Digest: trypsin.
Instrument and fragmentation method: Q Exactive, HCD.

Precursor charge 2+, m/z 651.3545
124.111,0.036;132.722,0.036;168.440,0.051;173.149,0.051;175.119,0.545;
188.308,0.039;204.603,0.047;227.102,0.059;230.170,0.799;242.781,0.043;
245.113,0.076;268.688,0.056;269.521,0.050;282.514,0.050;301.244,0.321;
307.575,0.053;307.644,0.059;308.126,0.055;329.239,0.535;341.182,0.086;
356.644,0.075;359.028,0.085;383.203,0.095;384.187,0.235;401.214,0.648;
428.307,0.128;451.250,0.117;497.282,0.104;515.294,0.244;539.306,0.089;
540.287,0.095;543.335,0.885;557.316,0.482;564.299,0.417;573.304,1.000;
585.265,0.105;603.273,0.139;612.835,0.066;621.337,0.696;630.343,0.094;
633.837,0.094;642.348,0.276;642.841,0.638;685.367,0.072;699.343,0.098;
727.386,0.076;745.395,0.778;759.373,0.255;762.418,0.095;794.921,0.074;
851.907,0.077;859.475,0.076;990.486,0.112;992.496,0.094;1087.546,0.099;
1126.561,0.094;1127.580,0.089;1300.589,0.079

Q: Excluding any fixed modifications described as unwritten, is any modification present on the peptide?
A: Yes, the peptide has a TMT 6/10/11-plex tag on the N-terminus.

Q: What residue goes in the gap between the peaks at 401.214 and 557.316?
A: With a residue mass of 156.101, arginine (R) matches the gap of 156.102.

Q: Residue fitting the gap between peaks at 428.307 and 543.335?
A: Gap: 115.028 | Match: aspartate (D) | Residue mass: 115.027

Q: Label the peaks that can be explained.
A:
| m/z | ion |
|---|---|
| 175.119 | y1 +R |
| 401.214 | y3 +PE |
| 557.316 | y4 +R |
| 759.373 | y6 +SD |
| 329.239 | b1 +[TMT6plex]-V |
| 428.307 | b2 +V |
| 543.335 | b3 +D |
| 745.395 | b5 +SD |
| 451.250 | b6++ +R |
| 1127.580 | b8 +PE |
| 564.299 | b8++ |
| 383.203 | y3-H2O |
| 384.187 | y3-NH3 |
| 539.306 | y4-H2O |
| 540.287 | y4-NH3 |
| 727.386 | b5-H2O |
| 301.244 | a1 |
| 642.348 | prec-H2O++ |
| 642.841 | prec-NH3++ |
| 227.102 | int. PE |
| 230.170 | intact tag |

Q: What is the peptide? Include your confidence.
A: [TMT6plex]-VVDSDRPER
How sure: near certain
Lower-ranked matches: none

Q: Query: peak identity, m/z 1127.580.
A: The peak at m/z 1127.580 is assigned to b8, which represents the first 8 residues (VVDSDRPE), charge 1+.

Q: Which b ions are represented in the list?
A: b1, b2, b3, b5, b6 and b8.